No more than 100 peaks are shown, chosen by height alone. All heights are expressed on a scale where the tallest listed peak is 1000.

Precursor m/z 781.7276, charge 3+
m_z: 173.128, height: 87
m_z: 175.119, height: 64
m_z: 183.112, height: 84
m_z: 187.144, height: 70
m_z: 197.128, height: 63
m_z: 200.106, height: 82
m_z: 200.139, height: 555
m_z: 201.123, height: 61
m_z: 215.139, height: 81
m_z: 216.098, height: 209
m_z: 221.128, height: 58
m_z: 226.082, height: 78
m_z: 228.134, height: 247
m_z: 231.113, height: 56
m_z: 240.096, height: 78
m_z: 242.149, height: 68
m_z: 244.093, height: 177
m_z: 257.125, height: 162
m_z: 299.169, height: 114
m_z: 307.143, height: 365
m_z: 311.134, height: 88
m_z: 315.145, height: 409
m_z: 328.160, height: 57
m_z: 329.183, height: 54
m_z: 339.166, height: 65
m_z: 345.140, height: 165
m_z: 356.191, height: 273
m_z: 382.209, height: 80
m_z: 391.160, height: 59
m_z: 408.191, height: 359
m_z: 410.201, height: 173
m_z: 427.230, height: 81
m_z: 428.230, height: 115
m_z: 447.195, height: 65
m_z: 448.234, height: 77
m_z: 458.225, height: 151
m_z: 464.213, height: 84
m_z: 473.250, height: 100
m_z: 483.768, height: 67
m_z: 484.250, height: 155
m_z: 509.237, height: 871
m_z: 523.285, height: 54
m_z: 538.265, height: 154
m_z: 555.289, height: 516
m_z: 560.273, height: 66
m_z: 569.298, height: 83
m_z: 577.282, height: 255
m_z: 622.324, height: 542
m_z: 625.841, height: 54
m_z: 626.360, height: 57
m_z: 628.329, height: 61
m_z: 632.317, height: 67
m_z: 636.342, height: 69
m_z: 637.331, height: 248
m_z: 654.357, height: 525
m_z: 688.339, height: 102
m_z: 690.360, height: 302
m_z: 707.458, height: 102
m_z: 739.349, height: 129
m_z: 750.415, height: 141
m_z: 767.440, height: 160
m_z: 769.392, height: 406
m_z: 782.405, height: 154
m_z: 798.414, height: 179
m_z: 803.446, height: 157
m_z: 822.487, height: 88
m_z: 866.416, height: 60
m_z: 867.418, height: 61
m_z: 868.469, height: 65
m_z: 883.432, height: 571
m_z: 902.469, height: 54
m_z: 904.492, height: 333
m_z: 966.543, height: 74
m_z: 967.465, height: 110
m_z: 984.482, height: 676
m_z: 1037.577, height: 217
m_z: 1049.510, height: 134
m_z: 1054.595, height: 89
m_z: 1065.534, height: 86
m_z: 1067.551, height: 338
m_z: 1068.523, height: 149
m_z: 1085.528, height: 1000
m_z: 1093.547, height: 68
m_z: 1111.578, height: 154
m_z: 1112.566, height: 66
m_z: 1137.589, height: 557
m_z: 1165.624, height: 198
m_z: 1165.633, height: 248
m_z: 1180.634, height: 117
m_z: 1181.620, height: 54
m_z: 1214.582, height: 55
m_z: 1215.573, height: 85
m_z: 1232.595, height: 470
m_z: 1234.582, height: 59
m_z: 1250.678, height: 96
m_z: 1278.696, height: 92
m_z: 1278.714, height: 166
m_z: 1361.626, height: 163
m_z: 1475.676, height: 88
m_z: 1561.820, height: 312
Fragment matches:
* 1085.528 = y9+
* 509.237 = y4+
* 984.482 = y8+
* 883.432 = y7+
* 200.139 = a2+
* 622.324 = y5+
* 654.357 = b6+
* 555.289 = b5+
* 1232.595 = y10+
* 769.392 = y6+
* 307.143 = y2+
* 408.191 = y3+
* 356.191 = b3+
* 637.331 = b6-NH3+
* 228.134 = b2+
* 216.098 = int TN
* 244.093 = int NE
* 345.140 = int TNE
* 1361.626 = y11+
* 257.125 = int QQ
* 767.440 = b7+
* 484.250 = b4+
* 1111.578 = b10+
* 538.265 = b5-NH3+
* 458.225 = int LTNE
* 750.415 = b7-NH3+
* 1049.510 = y18-H2O++
* 299.169 = int QAV
* 1475.676 = y12+
* 1215.573 = y10-NH3+
* 464.213 = int FTTN
* 215.139 = int LT
* 427.230 = int QQAV
* 226.082 = int NE-H2O
* 187.144 = int LT-CO
* 636.342 = b6-H2O+
* 242.149 = int LQ
* 339.166 = b3-NH3+
* 197.128 = int LT-H2O
* 391.160 = y3-NH3+
* 328.160 = int QQA
* 626.360 = a6+
* 1214.582 = y10-H2O+
* 329.183 = int LTN
Peptide: NLQQAVLTNEFTTNFITTC[Carbamidomethyl]K (99%)
Modified residues: carbamidomethylation on C19; Formula: C102H163N27O34S; Cleavages seen: 17 of 19; From protein: Probable disease resistance protein At5g45490 (At5g45490, Q9FHI7); Taxon: Arabidopsis thaliana; Observed mass: 2342.161 Da; Residues the ladder does not order: N1-L2, C19-K20

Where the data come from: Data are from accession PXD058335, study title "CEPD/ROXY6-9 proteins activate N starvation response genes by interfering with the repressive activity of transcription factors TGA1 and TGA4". Sample source (organism): Arabidopsis thaliana. Experimental condition: strain: Col-0; material: root; treatment: biotin 150 µM, 1 h; extract: streptavidin pull-down of biotinylated proteins. Digestion of the proteins employed trypsin. Instrument | Q Exactive HF. Charge deconvolution was applied to those fragments whose charge was readable.